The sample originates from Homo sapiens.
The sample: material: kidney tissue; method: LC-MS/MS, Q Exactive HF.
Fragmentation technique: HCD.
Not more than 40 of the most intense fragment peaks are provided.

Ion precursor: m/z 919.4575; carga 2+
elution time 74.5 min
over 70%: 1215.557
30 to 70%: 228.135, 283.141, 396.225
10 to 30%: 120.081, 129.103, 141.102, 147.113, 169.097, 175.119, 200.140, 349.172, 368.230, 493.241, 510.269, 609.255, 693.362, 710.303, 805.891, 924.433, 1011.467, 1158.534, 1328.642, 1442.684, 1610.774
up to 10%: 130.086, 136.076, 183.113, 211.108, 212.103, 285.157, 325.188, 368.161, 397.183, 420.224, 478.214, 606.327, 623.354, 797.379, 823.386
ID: INPANIGFSTLTMESDK
Confidence in the match: secure, 99%
Modifications: none; Calculated mass: 1836.8928 Da; Precursor error: +4.2 ppm; Cleavages seen: 14 of 16; Observed mass: 1836.900 Da; Stretches of unproven order: I1-N2, S15-D16
Peak annotations:
- imm(F), 120.081
- y(1)-H2O, 129.103
- y(1)-NH3, 130.086
- internal-PA-CO, 141.102
- y(1), 147.113
- internal-PA, 169.097
- a(2), 200.140
- b(2)-NH3, 211.108
- internal-NP, 212.103
- b(2), 228.135
- internal-NPA, 283.141
- internal-NIG, 285.157
- b(3), 325.188
- y(3), 349.172
- a(4), 368.230
- b(4), 396.225
- internal-NPAN, 397.183
- y(4), 478.214
- b(5)-NH3, 493.241
- b(5), 510.269
- b(6)-NH3, 606.327
- y(5), 609.255
- b(6), 623.354
- y(6), 710.303
- y(15)-NH3(2+), 797.379
- y(15)(2+), 805.891
- y(7), 823.386
- y(8), 924.433
- y(9), 1011.467
- y(10), 1158.534
- y(11), 1215.557
- y(12), 1328.642
- y(13), 1442.684
- y(15), 1610.774